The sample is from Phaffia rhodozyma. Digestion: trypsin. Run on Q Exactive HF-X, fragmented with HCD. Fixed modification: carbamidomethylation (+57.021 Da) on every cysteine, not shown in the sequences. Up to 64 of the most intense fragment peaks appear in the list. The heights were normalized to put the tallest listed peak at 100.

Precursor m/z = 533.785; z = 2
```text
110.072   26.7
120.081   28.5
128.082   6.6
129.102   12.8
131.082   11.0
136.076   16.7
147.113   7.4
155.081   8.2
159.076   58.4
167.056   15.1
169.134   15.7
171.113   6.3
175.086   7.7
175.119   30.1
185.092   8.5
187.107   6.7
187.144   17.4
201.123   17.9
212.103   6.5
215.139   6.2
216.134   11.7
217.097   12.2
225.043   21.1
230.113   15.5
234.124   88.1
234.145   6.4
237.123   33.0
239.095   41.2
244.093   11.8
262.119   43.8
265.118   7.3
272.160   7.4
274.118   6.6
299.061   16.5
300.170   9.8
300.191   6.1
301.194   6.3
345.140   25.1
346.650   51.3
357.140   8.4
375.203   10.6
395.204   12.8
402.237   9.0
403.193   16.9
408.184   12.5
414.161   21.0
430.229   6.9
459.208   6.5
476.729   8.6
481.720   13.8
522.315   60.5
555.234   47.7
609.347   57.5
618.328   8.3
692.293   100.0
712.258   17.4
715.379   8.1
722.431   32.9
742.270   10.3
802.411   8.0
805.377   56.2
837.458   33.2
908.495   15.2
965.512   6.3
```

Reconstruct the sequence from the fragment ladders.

The precursor, m/z 533.785 with charge state 2+, has neutral mass 1065.555 Da.

Beginning at water plus a proton (19.018), read the y ions from the C-terminus:
y1 175.119: +156.101 = R
y? 522.315: +347.196 = a gap of unknown composition
y? 609.347: +87.032 = S
y? 722.431: +113.084 = L/I
y? 837.458: +115.027 = D
y? 908.495: +71.037 = A
y? 965.512: +57.017 = G
Spacing between the final y ion and MH+: 101.05 = T

The b series is read from the N-terminus and starts from a proton (1.007):
b2 159.076: +158.069 = tentatively A + S, or G + T, order unknown
b3 230.113: +71.037 = A
b4 345.140: +115.027 = D

So far the sequence reads TGADLS<347.196>R, with masses in place of the unread parts. Leu and Ile weigh the same, so both are written L.

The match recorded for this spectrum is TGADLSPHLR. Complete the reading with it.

347.196 Da is PHL, whose residues add up to 347.196.
Its calculated mass is 1065.557 Da, and the precursor gives 1065.555.

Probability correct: 99%
Fragment ions:
175.119: y1
522.315: y4
609.347: y5
722.431: y6
837.458: y7
908.495: y8
965.512: y9
159.076: b2
230.113: b3
345.140: b4
212.103: b3-H2O
131.082: a2
244.093: int. GAD
110.072: immonium H
Probable second peptide in the scan: NFIHCGYR, charge 2, m/z 533.75; its peaks: b2 262.119, b3 375.203, y3 395.204, y4 555.234, y5 692.293, y6 805.377